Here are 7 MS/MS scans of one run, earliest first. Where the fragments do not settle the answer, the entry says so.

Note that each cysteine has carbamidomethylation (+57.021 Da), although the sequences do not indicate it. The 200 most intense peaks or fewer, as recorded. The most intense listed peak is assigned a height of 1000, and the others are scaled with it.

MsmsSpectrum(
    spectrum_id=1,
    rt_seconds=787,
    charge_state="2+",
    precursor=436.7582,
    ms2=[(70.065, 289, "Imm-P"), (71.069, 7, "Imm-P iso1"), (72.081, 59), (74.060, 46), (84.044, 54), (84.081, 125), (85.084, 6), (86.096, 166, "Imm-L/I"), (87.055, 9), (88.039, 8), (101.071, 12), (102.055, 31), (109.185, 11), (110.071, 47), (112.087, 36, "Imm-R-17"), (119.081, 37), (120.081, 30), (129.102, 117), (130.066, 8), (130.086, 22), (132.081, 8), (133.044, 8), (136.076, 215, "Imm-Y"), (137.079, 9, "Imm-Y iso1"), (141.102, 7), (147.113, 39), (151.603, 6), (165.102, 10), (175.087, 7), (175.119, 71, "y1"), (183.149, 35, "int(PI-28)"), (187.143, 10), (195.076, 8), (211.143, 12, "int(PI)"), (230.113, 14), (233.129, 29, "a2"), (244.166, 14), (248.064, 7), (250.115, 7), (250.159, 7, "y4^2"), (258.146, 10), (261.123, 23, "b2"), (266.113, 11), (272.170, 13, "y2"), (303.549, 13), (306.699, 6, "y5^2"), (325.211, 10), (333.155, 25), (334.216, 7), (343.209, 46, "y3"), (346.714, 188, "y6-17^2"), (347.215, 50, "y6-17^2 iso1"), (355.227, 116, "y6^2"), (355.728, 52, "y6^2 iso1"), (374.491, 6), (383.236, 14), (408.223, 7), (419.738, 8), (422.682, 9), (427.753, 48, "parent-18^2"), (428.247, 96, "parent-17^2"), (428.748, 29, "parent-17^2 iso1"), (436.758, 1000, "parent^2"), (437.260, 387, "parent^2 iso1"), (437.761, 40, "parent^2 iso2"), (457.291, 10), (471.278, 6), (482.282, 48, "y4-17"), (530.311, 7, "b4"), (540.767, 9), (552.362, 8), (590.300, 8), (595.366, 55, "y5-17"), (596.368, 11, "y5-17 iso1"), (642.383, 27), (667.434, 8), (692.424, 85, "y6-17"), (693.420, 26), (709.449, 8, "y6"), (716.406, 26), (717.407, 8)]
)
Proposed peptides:
  YPIRAPR (secure, 99%)
Elemental formula: C40H65N13O9
Calculated mass: 871.5028 Da
Error: -1.1 ppm
Bonds covered: 6 of 6

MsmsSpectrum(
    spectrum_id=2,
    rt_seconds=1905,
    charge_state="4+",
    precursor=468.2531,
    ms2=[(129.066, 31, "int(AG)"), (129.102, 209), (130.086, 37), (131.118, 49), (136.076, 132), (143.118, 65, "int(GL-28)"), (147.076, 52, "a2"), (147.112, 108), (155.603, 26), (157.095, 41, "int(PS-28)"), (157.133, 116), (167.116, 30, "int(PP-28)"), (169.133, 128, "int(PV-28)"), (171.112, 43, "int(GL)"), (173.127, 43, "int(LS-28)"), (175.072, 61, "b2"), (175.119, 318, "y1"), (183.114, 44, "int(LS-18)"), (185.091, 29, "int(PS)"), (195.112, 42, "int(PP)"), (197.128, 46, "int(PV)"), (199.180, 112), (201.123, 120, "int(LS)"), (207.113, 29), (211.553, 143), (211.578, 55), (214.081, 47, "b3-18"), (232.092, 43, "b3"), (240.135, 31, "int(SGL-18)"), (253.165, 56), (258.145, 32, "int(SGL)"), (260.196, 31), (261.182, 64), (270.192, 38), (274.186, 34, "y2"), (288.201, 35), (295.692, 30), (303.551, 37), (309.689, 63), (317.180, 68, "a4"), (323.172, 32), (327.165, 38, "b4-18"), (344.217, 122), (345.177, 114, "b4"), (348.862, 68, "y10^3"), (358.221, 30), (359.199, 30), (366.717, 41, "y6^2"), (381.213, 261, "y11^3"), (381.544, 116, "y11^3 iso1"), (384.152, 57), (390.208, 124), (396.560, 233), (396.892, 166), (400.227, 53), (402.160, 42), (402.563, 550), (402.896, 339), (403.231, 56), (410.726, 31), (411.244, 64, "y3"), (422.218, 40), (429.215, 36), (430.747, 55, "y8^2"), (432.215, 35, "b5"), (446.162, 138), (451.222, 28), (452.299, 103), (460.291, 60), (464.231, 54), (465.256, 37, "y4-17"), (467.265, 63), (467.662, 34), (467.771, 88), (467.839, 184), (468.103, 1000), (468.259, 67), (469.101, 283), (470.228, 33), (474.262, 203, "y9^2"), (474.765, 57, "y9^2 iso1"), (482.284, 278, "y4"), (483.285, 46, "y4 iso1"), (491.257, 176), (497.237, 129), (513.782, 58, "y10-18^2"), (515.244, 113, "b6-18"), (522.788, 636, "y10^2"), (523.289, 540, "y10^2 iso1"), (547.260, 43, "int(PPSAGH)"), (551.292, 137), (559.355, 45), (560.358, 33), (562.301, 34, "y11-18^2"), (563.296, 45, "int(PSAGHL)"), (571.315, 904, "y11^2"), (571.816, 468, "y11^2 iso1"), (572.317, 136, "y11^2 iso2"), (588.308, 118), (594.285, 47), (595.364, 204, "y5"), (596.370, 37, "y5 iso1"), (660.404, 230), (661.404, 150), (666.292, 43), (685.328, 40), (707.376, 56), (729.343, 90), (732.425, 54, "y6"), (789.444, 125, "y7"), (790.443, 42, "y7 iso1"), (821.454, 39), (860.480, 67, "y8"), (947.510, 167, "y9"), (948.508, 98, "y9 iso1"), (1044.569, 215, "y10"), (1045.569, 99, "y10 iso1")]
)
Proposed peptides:
  SSGLSTPVPPSAGHLAHVR (secure, 99%)
Elemental formula: C81H132N26O25
Calculated mass: 1868.9857 Da
Error: -1.3 ppm
Bonds covered: 15 of 18

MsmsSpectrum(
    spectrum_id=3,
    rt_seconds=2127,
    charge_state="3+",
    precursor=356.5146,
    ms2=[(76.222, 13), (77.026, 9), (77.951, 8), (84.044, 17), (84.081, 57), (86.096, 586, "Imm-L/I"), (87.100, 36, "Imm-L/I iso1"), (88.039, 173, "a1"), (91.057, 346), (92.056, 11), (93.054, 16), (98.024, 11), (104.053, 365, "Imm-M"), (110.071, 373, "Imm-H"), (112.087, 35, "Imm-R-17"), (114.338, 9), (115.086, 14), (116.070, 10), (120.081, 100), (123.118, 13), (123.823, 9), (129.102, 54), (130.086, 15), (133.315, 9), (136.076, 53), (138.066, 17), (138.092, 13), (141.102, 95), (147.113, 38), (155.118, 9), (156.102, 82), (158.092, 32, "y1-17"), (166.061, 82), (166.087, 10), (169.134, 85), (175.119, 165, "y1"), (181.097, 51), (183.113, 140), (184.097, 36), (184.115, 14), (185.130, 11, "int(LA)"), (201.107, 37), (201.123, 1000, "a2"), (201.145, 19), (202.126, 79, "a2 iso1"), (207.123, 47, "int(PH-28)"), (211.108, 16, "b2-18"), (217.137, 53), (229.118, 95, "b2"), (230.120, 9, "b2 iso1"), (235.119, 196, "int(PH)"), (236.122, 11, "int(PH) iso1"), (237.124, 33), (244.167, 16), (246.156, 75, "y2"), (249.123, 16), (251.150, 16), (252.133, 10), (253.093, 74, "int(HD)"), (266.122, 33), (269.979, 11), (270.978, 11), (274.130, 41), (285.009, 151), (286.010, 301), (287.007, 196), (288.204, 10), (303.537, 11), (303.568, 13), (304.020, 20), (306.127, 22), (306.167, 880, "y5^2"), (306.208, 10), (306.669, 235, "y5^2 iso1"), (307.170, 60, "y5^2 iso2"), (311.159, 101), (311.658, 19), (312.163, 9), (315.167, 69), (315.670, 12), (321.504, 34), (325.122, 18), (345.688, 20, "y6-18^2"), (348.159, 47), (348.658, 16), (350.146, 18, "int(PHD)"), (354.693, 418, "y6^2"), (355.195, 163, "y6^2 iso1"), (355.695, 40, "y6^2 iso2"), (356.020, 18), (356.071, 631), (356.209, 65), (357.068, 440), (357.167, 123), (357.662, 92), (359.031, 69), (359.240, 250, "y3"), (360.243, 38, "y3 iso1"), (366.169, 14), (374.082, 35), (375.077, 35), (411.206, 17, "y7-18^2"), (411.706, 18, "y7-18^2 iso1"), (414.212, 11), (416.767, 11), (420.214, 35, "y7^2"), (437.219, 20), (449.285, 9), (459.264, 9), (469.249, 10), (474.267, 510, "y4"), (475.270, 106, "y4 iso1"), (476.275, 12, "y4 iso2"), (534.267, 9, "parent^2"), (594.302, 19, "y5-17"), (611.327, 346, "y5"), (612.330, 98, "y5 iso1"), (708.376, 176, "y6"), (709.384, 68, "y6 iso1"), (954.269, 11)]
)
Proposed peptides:
  DLMPHDLAR (secure, 99%)
Elemental formula: C45H74N14O14S
Calculated mass: 1066.5230 Da
Error: -0.9 ppm
Bonds covered: 7 of 8

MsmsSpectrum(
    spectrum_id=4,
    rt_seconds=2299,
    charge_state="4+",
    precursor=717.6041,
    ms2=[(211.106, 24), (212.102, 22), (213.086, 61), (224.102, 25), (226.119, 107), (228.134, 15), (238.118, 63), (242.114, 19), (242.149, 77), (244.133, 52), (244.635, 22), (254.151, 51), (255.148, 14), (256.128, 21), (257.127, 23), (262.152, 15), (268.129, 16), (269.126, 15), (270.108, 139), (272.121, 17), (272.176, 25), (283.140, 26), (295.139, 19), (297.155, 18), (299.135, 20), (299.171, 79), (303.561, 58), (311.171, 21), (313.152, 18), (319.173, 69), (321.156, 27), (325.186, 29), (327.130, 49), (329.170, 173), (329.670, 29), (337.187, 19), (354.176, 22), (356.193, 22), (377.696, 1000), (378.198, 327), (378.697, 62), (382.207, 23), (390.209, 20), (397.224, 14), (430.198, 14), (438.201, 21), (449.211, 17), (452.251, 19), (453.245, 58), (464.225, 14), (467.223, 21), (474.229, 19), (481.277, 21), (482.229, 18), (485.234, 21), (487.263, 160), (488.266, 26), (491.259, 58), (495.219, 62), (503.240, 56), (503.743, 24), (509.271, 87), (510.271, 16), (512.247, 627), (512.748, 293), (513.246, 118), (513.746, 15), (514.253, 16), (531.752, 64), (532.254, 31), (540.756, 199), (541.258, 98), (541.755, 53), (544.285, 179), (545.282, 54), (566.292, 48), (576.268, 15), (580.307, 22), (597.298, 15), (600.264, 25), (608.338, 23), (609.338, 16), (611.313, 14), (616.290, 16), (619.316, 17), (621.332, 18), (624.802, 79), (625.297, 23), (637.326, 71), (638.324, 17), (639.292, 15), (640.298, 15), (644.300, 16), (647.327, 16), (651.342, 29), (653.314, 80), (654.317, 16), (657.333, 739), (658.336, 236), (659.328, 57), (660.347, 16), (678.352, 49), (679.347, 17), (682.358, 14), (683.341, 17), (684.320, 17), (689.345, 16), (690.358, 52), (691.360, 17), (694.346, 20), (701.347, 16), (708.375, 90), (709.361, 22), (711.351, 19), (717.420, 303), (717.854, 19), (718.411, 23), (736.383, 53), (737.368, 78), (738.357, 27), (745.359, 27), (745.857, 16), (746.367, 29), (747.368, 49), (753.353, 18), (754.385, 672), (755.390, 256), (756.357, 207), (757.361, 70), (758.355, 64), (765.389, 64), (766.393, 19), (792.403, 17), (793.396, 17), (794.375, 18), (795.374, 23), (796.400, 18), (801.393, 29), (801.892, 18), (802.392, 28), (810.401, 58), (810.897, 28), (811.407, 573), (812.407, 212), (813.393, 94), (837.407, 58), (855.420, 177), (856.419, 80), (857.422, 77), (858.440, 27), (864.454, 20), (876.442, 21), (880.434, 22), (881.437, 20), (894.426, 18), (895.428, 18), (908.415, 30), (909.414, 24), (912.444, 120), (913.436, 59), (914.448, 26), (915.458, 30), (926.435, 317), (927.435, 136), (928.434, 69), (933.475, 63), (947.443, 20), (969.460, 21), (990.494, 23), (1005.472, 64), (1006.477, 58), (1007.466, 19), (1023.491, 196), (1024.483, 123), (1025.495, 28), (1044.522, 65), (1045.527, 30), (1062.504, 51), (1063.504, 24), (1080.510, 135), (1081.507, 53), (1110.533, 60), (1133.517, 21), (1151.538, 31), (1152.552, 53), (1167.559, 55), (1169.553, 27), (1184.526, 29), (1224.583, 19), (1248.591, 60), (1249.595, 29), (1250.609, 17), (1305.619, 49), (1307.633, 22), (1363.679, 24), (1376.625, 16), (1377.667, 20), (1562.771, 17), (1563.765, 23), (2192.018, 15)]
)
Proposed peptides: no confident match

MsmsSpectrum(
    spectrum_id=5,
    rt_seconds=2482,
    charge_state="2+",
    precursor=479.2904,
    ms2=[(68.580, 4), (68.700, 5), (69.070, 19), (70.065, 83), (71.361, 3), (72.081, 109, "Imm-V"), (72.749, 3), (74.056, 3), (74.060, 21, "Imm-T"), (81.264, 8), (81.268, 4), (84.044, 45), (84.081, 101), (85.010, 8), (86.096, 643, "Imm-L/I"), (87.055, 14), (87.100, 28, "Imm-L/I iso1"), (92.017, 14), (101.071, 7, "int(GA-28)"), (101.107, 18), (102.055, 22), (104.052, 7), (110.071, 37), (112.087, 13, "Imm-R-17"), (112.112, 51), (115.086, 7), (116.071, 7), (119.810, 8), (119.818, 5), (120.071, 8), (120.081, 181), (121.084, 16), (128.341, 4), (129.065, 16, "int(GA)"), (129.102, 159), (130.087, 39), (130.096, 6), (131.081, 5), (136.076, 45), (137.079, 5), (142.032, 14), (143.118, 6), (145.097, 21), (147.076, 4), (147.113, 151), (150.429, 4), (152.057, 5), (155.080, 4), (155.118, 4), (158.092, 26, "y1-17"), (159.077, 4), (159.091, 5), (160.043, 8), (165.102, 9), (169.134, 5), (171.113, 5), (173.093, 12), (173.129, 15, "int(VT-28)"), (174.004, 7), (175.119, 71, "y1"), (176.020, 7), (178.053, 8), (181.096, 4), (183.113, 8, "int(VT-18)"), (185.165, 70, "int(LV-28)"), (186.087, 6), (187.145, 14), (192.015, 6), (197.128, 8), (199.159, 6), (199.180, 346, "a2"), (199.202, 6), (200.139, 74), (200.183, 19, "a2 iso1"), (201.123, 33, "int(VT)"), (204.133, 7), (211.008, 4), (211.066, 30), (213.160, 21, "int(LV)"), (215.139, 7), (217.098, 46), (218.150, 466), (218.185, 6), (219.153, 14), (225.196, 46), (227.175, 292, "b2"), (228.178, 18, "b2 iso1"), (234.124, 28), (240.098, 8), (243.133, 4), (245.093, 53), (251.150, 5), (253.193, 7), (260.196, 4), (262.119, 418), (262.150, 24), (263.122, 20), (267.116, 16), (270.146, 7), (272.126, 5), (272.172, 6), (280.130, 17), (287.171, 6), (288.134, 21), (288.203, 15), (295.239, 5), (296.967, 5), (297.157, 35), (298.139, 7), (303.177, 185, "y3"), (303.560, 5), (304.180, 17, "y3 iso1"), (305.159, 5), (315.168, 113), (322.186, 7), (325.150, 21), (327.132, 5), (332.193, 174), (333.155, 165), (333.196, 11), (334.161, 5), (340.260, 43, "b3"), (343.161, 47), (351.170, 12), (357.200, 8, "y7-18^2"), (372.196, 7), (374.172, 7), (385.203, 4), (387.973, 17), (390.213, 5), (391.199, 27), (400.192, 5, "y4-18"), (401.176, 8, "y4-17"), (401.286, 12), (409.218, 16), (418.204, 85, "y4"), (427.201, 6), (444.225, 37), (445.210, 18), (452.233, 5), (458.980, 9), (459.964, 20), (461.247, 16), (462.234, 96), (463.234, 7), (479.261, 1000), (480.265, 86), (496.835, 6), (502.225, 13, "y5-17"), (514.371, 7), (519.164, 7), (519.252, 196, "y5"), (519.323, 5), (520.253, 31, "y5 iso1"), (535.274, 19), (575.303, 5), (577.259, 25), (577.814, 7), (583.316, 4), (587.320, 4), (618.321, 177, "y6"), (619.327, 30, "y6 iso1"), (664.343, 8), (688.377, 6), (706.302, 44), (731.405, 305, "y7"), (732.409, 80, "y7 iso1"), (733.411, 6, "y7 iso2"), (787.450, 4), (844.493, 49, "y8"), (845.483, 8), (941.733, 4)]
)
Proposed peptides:
  ILLVTDGAR (secure, 99%)
Elemental formula: C42H76N12O13
Calculated mass: 956.5655 Da
Error: +0.8 ppm
Bonds covered: 7 of 8

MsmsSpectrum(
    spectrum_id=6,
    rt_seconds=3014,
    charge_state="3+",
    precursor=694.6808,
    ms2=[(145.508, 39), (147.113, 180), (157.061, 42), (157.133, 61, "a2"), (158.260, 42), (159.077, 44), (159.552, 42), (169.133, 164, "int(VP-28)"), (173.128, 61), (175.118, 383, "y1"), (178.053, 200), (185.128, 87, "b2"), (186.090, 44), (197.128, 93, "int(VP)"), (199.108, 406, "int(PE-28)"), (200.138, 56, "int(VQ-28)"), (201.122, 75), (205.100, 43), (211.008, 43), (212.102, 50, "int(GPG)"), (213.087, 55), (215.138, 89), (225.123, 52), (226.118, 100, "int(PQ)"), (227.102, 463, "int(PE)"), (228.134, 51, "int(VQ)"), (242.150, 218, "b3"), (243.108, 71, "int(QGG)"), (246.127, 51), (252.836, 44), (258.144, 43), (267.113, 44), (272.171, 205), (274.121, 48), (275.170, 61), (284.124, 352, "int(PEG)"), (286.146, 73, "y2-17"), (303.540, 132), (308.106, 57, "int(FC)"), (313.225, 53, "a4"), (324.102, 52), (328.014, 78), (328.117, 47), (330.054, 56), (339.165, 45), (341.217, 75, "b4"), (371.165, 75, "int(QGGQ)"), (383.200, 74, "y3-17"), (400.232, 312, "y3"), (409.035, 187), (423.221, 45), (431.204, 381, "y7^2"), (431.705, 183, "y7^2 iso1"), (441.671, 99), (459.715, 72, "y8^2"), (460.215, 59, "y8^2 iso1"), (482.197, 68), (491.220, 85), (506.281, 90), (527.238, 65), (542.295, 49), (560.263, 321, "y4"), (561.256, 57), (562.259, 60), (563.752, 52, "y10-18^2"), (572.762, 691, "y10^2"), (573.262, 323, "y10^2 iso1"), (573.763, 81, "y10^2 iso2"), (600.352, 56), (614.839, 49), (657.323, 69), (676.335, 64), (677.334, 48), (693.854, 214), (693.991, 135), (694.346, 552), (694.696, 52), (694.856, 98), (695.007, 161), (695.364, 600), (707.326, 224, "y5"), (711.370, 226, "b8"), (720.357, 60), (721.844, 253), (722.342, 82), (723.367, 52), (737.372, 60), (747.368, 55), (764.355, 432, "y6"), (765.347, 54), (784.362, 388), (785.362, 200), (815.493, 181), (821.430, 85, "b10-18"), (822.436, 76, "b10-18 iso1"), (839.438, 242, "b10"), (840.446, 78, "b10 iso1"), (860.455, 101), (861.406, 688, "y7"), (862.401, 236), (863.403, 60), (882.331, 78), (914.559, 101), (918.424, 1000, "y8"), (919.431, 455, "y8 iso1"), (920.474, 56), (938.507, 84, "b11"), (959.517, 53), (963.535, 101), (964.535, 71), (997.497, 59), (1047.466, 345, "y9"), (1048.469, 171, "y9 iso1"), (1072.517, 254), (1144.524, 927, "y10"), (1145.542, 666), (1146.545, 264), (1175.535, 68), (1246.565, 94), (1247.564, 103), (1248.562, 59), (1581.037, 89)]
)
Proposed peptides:
  ALGVQGGQAGVPEGPGFCPQR (secure, 99%)
Elemental formula: C89H140N28O28S
Calculated mass: 2081.0113 Da
Error: +4.5 ppm
Bonds covered: 14 of 20

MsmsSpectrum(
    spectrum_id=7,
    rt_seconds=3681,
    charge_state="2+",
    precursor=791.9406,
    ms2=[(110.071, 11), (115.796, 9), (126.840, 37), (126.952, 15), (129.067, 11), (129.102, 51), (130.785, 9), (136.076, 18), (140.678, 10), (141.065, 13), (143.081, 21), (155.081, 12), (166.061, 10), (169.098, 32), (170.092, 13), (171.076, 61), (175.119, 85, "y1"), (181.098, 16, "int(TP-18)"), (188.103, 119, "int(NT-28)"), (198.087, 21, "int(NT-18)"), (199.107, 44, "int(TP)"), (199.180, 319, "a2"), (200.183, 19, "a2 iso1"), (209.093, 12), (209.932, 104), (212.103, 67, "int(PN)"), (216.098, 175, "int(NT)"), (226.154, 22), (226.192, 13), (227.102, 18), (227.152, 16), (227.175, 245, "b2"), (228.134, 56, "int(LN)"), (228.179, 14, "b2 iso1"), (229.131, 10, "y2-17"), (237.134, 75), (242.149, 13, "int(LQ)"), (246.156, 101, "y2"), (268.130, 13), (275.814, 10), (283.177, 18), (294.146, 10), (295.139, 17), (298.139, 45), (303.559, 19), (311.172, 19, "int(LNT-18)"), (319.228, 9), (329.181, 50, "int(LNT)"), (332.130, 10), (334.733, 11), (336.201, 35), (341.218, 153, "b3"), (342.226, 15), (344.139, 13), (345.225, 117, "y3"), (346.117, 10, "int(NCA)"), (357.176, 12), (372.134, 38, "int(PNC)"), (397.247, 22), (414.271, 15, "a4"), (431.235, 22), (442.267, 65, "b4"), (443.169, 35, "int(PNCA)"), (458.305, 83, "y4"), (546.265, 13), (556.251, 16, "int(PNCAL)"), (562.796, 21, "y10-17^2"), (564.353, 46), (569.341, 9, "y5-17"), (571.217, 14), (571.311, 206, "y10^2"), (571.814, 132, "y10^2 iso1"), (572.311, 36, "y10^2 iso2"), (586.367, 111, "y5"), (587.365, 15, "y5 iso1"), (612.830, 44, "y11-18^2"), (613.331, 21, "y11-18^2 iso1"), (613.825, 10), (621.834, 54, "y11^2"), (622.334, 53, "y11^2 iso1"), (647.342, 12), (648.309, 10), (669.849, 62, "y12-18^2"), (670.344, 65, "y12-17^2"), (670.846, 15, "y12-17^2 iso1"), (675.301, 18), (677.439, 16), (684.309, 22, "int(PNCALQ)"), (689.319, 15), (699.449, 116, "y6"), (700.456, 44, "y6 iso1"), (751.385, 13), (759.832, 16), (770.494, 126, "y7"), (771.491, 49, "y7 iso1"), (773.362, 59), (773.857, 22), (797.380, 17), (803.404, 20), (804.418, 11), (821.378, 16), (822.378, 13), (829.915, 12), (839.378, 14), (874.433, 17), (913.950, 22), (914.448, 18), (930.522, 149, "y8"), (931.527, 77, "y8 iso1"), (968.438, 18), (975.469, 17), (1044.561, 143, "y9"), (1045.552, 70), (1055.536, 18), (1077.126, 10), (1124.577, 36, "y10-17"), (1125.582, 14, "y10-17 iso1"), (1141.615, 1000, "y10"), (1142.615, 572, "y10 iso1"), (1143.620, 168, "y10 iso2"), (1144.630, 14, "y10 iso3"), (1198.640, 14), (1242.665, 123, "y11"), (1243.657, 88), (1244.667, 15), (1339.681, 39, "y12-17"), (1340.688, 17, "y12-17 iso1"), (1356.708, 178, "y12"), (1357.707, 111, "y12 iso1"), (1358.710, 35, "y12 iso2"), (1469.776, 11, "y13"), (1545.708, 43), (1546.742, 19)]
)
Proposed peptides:
  ILNTPNCALQIVAR (secure, 99%)
Elemental formula: C68H119N21O20S
Calculated mass: 1581.8661 Da
Error: +0.3 ppm
Bonds covered: 13 of 13

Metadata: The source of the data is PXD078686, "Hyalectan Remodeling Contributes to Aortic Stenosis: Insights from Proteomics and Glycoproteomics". In terms of species, the sample is from Homo sapiens. Recorded for this sample: material: aortic valve leaflet; extract: 4 M guanidine hydrochloride extract (core matrisome), deglycosylated. Cleaved with trypsin. MS instrument: Q Exactive HF | fragmentation: HCD.